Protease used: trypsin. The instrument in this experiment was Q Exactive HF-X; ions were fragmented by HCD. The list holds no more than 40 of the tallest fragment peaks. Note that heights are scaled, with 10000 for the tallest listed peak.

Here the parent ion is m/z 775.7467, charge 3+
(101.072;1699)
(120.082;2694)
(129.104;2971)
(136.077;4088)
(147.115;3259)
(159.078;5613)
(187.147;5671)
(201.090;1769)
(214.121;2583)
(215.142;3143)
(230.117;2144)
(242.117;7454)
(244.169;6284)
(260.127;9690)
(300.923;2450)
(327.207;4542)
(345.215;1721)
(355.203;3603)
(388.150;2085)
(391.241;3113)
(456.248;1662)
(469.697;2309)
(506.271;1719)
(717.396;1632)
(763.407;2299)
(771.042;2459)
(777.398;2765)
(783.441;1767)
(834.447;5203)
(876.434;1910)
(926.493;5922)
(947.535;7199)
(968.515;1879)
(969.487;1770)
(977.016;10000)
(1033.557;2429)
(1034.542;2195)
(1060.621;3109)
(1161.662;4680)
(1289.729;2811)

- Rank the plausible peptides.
  - TGTITGNDYLQTILAEKDFPK - 99%

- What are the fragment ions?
  101.07: imm(Q), 120.08: imm(F), 129.10: y1-H2O, 136.08: imm(Y), 147.12: y1, 159.08: b2, 187.15: int. TI-CO, 201.09: int. AE, 215.14: int. TI, 230.12: int. QT, 242.12: b3-H2O, 244.17: y2, 260.13: b3, 355.20: b4-H2O, 388.15: int. TGND, 391.24: y3, 456.25: b5-H2O, 506.27: y4, 763.41: y6, 783.44: y13(2+), 834.45: y7, 926.49: y16(2+), 947.54: y8, 977.02: y17(2+), 1033.56: y18(2+), 1060.62: y9, 1161.66: y10, 1289.73: y11

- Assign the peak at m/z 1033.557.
  For m/z 1033.557, the assignment is y18(2+): the last 18 residues (ITGNDYLQTILAEKDFPK), charge 2+.